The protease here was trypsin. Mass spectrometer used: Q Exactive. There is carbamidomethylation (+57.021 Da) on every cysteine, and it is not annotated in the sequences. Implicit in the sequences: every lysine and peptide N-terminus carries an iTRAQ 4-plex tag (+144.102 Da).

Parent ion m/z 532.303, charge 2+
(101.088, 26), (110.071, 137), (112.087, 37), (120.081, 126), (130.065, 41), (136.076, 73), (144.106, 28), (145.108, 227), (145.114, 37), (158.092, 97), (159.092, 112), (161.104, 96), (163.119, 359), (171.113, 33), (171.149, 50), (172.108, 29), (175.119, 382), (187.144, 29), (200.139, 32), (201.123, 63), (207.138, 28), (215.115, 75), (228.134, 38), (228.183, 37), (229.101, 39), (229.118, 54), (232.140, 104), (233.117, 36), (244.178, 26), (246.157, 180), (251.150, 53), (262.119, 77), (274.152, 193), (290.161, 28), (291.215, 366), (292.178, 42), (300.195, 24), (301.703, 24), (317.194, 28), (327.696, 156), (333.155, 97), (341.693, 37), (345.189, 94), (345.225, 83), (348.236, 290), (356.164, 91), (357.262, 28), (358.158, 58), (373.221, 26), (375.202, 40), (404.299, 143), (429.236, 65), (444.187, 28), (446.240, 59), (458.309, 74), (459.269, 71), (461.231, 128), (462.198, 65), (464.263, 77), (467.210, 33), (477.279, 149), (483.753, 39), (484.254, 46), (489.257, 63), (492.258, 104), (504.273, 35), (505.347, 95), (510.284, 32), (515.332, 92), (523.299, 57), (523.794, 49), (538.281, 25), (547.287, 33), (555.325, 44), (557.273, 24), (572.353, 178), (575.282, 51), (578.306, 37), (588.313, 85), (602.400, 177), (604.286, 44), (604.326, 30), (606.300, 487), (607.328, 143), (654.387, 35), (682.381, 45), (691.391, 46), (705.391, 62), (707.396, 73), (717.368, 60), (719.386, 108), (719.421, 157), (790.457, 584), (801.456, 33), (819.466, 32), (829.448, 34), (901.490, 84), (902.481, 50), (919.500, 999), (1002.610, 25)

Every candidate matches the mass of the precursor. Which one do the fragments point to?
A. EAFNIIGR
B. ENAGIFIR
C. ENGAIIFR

Answer: A

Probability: 99%
Assignments:
790.457	y7
606.300	b4
175.119	y1
145.108	intact tag
274.152	b1
246.157	a1
572.353	y5
719.421	y6
120.081	imm. F
719.386	b5
232.140	y2
492.258	b3
158.092	y1-NH3
333.155	int AFN
345.189	b2
345.225	y3
464.263	a3
215.115	y2-NH3
458.309	y4
446.240	int AFNI
523.299	p-H2O^2
523.794	p-NH3^2
691.391	a5
555.325	y5-NH3
375.202	int FNI
112.087	imm. R-NH3
578.306	a4
317.194	a2